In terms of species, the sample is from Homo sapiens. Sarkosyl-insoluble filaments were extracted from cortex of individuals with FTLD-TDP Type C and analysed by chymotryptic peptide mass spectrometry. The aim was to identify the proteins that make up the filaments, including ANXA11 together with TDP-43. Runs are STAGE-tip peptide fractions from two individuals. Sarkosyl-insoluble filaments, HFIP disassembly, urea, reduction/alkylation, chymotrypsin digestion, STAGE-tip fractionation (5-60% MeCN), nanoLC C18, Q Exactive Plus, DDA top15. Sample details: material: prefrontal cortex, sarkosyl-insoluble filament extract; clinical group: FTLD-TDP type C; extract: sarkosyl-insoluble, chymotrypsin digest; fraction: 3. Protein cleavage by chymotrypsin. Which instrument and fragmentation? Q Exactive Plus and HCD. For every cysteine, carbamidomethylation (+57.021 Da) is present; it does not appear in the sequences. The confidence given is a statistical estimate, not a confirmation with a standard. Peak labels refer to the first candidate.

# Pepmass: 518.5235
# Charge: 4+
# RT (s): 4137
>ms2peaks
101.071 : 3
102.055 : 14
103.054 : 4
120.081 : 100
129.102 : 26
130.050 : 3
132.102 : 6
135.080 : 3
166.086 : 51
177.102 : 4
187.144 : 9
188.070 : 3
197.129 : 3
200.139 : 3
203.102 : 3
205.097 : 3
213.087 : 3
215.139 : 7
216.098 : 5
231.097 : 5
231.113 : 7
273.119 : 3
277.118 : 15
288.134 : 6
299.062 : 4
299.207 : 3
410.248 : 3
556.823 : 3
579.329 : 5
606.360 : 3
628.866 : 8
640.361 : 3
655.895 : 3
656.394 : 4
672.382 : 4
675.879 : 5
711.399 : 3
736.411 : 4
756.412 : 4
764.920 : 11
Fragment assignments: 166.086 y1, 200.139 b2, 299.207 b3, 579.329 b11++, 628.866 b12++, 672.382 b13++, 736.411 b14++, 764.920 b15++, 277.118 y2-H2O, 756.412 b15-NH3++, 177.102 internal-GF-CO, 203.102 internal-TE-CO, 205.097 internal-GF, 213.087 internal-TE-H2O, 216.098 internal-SQ, 231.097 internal-TE, 273.119 internal-SQG, 101.071 imm Q, 102.055 imm E, 120.081 imm F
Assignment: KAVSAKSKEDLVSQGFTEF (0.90)
Modifications: none
Theoretical neutral mass: 2070.0633 Da
Matched intensity: 70%
Bonds covered: 8 of 18
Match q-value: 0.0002
Source protein: Ubiquitin thioesterase OTUB1 (OTUB1, Q96FW1)
Position in protein: 115-133
Organism: Homo sapiens
Residues the ladder does not order: K1-A2, S4-L11, F16-E18